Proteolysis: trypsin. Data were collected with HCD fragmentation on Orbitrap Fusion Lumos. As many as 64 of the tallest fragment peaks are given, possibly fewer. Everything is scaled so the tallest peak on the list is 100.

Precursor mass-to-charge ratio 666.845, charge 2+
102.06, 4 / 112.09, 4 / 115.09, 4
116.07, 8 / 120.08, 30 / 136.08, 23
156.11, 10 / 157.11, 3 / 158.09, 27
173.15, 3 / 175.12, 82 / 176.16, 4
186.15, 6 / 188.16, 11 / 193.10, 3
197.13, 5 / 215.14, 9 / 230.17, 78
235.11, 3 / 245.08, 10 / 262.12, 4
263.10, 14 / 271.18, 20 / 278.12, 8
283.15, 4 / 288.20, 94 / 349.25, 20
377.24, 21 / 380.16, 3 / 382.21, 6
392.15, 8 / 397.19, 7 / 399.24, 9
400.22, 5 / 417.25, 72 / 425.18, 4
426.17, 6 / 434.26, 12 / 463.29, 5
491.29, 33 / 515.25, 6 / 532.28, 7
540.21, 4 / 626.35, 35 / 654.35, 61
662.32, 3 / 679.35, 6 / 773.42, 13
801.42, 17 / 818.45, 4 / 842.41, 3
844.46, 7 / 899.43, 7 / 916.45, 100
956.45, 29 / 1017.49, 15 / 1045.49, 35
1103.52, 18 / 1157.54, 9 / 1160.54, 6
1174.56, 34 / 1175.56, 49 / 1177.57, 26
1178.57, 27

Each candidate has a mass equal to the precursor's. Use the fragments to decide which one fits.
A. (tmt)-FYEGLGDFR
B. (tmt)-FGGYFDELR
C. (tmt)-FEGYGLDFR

Selected: B, (tmt)-FGGYFDELR. Matched b and y ions by option: 4 for A, 15 for B and 3 for C.

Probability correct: 99%
Assignments: 916.45 = b6, 288.20 = y2, 175.12 = y1, 230.17 = cleaved tag, 417.25 = y3, 654.35 = b4, 626.35 = a4, 1045.49 = b7, 491.29 = b3, 120.08 = immonium F, 956.45 = y8, 158.09 = y1-17, 136.08 = immonium Y, 377.24 = b1, 271.18 = y2-17, 349.25 = a1, 801.42 = b5, 1017.49 = a7, 263.10 = int FD, 773.42 = a5, 434.26 = b2, 245.08 = int DE, 399.24 = y3-18, 392.15 = int FDE, 278.12 = int GGY, 899.43 = y7, 532.28 = y4, 515.25 = y4-17, 426.17 = int YFD, 679.35 = y5, 463.29 = a3, 400.22 = y3-17, 102.06 = immonium E, 112.09 = immonium R-17, 425.18 = int GGYF, 842.41 = y6, 662.32 = y5-17, 235.11 = int FD-28, 157.11 = y1-18